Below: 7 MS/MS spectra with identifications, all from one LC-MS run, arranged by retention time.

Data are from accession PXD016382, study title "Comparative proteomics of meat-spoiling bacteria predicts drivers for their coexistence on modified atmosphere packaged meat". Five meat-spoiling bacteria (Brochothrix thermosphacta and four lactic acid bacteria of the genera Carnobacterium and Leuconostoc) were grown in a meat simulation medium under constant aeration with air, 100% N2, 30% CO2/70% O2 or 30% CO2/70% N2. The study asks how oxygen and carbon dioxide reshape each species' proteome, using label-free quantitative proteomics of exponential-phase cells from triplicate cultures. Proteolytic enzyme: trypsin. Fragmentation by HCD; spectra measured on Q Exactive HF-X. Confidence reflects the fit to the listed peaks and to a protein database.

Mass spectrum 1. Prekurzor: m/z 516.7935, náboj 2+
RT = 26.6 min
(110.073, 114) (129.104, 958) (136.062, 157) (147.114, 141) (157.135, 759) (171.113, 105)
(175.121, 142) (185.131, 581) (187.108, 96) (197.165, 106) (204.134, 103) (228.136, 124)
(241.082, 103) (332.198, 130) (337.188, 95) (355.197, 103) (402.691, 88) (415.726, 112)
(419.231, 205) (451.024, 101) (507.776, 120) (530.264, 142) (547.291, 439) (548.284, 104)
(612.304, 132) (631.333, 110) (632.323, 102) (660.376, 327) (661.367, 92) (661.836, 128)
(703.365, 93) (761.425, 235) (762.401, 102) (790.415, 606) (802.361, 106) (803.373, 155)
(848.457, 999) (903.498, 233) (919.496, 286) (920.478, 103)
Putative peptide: LASTIQSGGAK
Match confidence: almost certain
Cleavages seen: 8 of 10
Peak assignments:
- y1-H2O, 129.104
- y1, 147.114
- a2, 157.135
- b2, 185.131
- y4, 332.198
- y9-H2O²⁺, 415.726
- y5, 419.231
- y6-NH3, 530.264
- y6, 547.291
- y7, 660.376
- y8, 761.425
- y9, 848.457
- y10, 919.496

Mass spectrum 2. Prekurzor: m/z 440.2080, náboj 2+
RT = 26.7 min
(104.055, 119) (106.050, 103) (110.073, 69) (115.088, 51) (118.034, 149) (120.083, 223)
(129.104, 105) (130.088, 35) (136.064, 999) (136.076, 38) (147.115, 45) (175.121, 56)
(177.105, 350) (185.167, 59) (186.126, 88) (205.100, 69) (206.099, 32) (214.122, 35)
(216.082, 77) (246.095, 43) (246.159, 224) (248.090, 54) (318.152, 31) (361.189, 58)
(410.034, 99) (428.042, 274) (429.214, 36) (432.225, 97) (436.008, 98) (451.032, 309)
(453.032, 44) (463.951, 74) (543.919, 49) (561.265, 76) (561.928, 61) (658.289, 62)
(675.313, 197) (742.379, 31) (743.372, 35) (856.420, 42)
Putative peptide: GFNEADAR
Match confidence: almost certain
Cleavages seen: 6 of 7
Peak assignments:
- immonium F, 120.083
- y1, 175.121
- a2, 177.105
- b2, 205.100
- y2, 246.159
- y3, 361.189
- y4, 432.225
- y5, 561.265
- y6-NH3, 658.289
- y6, 675.313

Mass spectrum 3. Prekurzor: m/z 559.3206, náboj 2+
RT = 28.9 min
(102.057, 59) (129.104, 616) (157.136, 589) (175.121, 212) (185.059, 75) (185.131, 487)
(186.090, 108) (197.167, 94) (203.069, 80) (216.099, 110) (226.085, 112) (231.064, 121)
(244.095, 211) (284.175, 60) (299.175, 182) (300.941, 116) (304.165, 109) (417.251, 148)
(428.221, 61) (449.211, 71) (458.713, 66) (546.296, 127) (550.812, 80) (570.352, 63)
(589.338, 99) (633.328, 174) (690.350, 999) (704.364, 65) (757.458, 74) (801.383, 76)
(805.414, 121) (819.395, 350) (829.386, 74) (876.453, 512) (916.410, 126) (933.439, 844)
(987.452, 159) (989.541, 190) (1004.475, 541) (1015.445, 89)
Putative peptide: KIATDAEITR
Match confidence: highly likely
Cleavages seen: 6 of 9
Peak assignments:
- immonium E, 102.057
- y1, 175.121
- prec-NH3²⁺, 550.812
- y5, 589.338
- y6, 704.364
- y7, 805.414
- y8, 876.453
- y9, 989.541
Probable co-eluting peptide: IANEGSEIER, charge 2, m/z 559.29; its peaks: b2 185.131, b3 299.175, y2 304.165, y3 417.251, b4 428.221, y4 546.296, y5 633.328, y6 690.350, y7 819.395, y8 933.439, y9 1004.475

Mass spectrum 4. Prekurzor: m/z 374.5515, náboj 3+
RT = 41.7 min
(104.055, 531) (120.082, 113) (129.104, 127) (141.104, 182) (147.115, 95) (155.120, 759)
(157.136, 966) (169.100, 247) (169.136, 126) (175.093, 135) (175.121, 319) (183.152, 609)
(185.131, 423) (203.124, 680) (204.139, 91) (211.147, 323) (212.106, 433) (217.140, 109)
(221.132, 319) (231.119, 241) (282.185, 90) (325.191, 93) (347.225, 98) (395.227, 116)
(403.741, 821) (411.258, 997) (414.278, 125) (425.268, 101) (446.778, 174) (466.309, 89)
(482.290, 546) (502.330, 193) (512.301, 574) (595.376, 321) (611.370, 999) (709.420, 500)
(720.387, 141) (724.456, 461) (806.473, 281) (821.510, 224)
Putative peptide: ALMPNIAHVR
Match confidence: almost certain
Cleavages seen: 6 of 9
Peak assignments:
- immonium M, 104.055
- a2, 157.136
- y1, 175.121
- b2, 185.131
- internal PNI, 325.191
- y7-NH3²⁺, 395.227
- y7²⁺, 403.741
- y4, 482.290
- y5, 595.376
- y6, 709.420
- y7, 806.473
Probable co-eluting peptide: VMAPIVSHLR, charge 3, m/z 374.89; its peaks: b2 231.119, y3 425.268, b5 512.301, b6 611.370, y6 724.456, y7 821.510

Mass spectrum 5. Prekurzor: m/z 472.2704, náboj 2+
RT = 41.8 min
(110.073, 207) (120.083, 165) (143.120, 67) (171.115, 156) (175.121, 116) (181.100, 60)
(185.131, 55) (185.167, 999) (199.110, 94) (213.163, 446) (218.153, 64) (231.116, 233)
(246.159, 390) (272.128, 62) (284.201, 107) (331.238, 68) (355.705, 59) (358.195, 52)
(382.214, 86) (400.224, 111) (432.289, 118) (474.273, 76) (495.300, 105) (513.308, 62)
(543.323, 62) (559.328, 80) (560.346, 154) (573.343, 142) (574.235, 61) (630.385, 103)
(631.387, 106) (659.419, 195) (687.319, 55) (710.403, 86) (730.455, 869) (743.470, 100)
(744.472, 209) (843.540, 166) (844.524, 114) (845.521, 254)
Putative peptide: VGDLAAEIR
Match confidence: highly likely
Cleavages seen: 3 of 8
Peak assignments:
- y1, 175.121
- b3, 272.128
- y3-NH3, 400.224
- y5, 559.328

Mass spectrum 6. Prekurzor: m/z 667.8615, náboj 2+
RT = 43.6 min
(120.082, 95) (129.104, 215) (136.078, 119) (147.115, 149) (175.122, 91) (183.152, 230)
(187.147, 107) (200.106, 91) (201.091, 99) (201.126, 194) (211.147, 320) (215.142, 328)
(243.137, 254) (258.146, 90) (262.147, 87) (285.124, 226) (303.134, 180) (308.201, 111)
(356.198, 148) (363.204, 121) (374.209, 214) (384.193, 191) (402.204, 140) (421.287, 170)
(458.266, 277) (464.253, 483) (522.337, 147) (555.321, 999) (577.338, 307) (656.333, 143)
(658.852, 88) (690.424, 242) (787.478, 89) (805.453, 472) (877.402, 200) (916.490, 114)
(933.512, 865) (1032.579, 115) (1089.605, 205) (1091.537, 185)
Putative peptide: SGTGVQDLITTSR
Match confidence: almost certain
Cleavages seen: 9 of 12
Peak assignments:
- y1, 175.122
- internal IT-CO, 187.147
- internal IT, 215.142
- internal TGV, 258.146
- b4-H2O, 285.124
- b4, 303.134
- y3, 363.204
- a5, 374.209
- b5-H2O, 384.193
- b5, 402.204
- y4, 464.253
- y5, 577.338
- prec-H2O²⁺, 658.852
- y6, 690.424
- y7, 805.453
- y8-NH3, 916.490
- y8, 933.512
- y9, 1032.579
- y10, 1089.605

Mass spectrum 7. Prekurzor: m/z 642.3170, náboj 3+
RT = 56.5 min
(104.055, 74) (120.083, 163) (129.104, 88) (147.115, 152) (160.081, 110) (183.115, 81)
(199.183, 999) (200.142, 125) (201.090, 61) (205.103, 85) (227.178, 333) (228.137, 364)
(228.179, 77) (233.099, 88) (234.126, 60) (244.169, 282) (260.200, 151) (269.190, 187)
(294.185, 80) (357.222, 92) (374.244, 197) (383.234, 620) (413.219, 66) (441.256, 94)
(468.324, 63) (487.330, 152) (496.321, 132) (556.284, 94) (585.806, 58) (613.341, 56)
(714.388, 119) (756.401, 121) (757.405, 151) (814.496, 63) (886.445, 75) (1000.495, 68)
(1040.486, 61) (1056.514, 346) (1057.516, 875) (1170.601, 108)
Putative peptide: MTINFFDNDLTSLHEK
Match confidence: highly likely
Cleavages seen: 5 of 15
Peak assignments:
- immonium M, 104.055
- immonium F, 120.083
- y1-H2O, 129.104
- y1, 147.115
- a2, 205.103
- b2, 233.099
- y3, 413.219
- y5, 613.341
- y6, 714.388
Probable co-eluting peptide: LLGNESIDFFK, charge 2, m/z 641.85; its peaks: b2 227.178, y2 294.185, y3 441.256, y4 556.284, y6 756.401, y9 1056.514